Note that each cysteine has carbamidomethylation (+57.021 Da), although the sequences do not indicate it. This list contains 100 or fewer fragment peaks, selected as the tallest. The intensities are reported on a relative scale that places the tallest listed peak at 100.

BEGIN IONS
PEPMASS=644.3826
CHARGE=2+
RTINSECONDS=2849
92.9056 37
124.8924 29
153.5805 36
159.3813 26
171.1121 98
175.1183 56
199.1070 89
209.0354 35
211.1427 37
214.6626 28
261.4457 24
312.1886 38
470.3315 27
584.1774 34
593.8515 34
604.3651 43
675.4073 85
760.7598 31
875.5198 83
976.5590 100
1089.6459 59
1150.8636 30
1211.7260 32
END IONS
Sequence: TPLTSIATSLKR
Assignment confidence: 99%
Modifications: none | Molecular formula: C56H102N16O18 | Monoisotopic mass: 1286.7558 Da | Matched intensity: 66% | Backbone bonds with an ion: 7 of 11 | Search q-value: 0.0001 | Protein: HTH HARE-type domain-containing protein (NITMOv2_0042, A0A0K2G697) | Residues: 136-147 | Organism: Nitrospira moscoviensis | Observed mass: 1286.751 Da
Peak annotations:
a2 171.1121
y1 175.1183
b2 199.1070
internal PL 211.1427
b3 312.1886
y11++ 593.8515
y5 604.3651
y6 675.4073
y8 875.5198
y9 976.5590
y10 1089.6459

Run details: The sample originates from Nitrospira moscoviensis. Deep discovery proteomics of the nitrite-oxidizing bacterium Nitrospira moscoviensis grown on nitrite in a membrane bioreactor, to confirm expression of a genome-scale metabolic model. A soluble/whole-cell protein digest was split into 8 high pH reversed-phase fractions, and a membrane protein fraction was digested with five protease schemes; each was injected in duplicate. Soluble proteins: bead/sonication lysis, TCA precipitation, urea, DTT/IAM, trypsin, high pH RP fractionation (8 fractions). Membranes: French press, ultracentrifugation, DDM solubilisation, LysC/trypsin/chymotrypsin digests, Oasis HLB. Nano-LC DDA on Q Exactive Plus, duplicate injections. Conditions of this sample: run type: fraction series; strain: M-1; genome: NZ_CP011801.1; material: cells; medium: NOB mineral salts medium with nitrite; setting: membrane bioreactor, steady state; extract: soluble protein fraction, high pH reversed-phase fractionated; fraction: high pH fraction 7. Proteins were cut into peptides with trypsin.